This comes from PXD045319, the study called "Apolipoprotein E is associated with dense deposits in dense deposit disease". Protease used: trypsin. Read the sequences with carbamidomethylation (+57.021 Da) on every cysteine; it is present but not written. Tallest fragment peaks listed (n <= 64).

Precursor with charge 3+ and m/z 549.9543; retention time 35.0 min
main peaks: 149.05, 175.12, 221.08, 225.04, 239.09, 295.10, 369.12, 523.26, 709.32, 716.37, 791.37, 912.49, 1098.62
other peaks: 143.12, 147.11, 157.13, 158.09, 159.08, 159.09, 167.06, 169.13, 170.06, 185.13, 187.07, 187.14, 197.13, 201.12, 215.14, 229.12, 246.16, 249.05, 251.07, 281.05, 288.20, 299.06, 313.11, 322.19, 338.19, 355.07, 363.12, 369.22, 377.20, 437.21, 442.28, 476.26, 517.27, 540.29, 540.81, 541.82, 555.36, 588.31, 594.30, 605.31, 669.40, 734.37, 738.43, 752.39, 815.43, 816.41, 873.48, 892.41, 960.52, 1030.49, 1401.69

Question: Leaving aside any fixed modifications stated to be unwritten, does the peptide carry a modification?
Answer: None to report.

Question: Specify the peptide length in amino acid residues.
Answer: The peptide is 15 residues long.

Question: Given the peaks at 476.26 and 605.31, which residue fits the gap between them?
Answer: Observed difference: 129.05. Matching residue: glutamate (E). Residue mass: 129.04.

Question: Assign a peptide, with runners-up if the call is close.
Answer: RTALINSTGEEVAMR - 99%

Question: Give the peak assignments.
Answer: 158.09 is y1-NH3, 175.12 is y1, 377.20 is y3, 442.28 is b4, 476.26 is y4, 555.36 is b5, 605.31 is y5, 669.40 is b6, 738.43 is b7-H2O, 791.37 is y7, 892.41 is y8